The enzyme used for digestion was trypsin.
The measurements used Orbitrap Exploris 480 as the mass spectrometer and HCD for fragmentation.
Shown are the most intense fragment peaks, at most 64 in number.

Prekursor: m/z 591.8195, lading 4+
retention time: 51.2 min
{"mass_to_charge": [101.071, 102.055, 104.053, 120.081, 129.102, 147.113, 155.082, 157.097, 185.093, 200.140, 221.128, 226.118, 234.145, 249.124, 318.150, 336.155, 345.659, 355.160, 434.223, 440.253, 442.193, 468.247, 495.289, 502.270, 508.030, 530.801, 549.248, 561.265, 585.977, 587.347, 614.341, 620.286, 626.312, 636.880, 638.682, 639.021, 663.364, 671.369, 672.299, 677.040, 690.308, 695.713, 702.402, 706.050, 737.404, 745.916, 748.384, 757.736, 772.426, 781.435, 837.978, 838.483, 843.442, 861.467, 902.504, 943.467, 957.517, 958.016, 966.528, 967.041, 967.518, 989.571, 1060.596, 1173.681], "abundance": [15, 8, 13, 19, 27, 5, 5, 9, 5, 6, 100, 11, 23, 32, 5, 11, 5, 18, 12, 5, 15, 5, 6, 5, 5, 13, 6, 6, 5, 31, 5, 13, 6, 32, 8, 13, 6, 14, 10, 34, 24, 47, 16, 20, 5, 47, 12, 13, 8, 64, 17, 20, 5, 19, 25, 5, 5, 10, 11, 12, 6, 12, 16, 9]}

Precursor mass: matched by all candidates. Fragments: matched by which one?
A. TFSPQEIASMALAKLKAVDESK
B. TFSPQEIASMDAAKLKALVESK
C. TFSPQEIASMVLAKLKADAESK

Final answer: C, TFSPQEIASMVLAKLKADAESK. How many b and y ions match? 15 for A, 15 for B and 26 for C.

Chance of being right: 0.99
Peaks accounted for:
Q immonium 101.071
E immonium 102.055
M immonium 104.053
F immonium 120.081
y1-H2O 129.102
y1 147.113
internal-SP-CO 157.097
internal-SP 185.093
internal-AK 200.140
a2 221.128
internal-PQ 226.118
y2 234.145
b2 249.124
b3-H2O 318.150
b3 336.155
internal-PQE 355.160
y4 434.223
internal-SPQE 442.193
internal-PQEI 468.247
y9++ 495.289
y19++++ 508.030
y10++ 530.801
y5 549.248
b5 561.265
y11++ 587.347
y6 620.286
internal-PQEIAS 626.312
y12++ 636.880
b6-H2O 672.299
y19+++ 677.040
b6 690.308
y13++ 702.402
y20+++ 706.050
y14-NH3++ 737.404
y14++ 745.916
y7 748.384
y15-H2O++ 772.426
y15++ 781.435
y16++ 837.978
y16++ 13C 838.483
y8 861.467
y17++ 902.504
b18-NH3++ 957.517
y18-NH3++ 958.016
y18++ 966.528
y9 989.571
y10 1060.596
y11 1173.681